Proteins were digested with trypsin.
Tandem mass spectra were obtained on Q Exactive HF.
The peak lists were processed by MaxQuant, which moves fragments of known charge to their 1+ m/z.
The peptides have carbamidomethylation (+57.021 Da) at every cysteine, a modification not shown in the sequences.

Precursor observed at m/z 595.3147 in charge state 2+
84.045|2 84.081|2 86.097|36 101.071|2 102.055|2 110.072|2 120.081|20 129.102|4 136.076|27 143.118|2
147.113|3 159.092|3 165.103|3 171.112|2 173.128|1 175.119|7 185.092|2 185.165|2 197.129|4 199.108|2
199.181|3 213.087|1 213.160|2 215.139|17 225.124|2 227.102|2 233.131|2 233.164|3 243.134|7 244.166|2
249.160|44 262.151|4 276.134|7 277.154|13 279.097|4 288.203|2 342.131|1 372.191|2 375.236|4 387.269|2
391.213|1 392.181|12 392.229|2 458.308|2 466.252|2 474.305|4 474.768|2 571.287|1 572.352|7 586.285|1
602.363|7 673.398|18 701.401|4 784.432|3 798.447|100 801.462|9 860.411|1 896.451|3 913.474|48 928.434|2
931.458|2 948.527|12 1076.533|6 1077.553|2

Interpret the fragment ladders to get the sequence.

The neutral mass calculated from the precursor m/z 595.3147 and charge 2+ is 1188.615 Da.

y ladder, starting at 19.018 for water plus a proton, read from the C-terminus:
y1 175.119: +156.101 = R
y2 288.203: +113.084 = L/I
y3 387.269: +99.066 = V
y4 458.308: +71.039 = A
y5 572.352: +114.044 = N
y7 798.447: +226.095 = a gap that could be E + P
y8 913.474: +115.027 = D
y9 1076.533: +163.059 = Y
From the last y ion to the intact peptide (MH+): 113.09 = L/I

Reading the b ions from the N-terminus, with a proton (1.007) as the start:
b2 277.154: +276.147 = a gap that could be L/I + Y
b3 392.181: +115.027 = D

So far the sequence reads LYD{226.095}NAVLR, with masses in place of the unread parts. Leu and Ile weigh the same, so both are written L.

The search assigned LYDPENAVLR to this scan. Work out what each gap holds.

PE accounts for the 226.095 gap (calc. 226.095).
Calculated mass 1188.614 Da; observed 1188.615 Da.

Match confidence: firm
Peak assignments: 798.447 y7, 913.474 y8, 249.160 a2, 86.097 imm(L/I), 136.076 imm(Y), 277.154 b2, 392.181 b3, 572.352 y5, 175.119 y1, 1076.533 y9, 279.097 YD internal, 896.451 y8-NH3, 387.269 y3, 288.203 y2, 102.055 imm(E), 458.308 y4, 171.112 AV internal, 227.102 PE internal, 185.092 DP-CO internal, 84.045 imm(E-H2O), 143.118 AV-CO internal, 199.108 PE-CO internal, 185.165 VL-CO internal, 213.160 VL internal, 342.131 DPE internal, 391.213 y7-NH3^2, 213.087 DP internal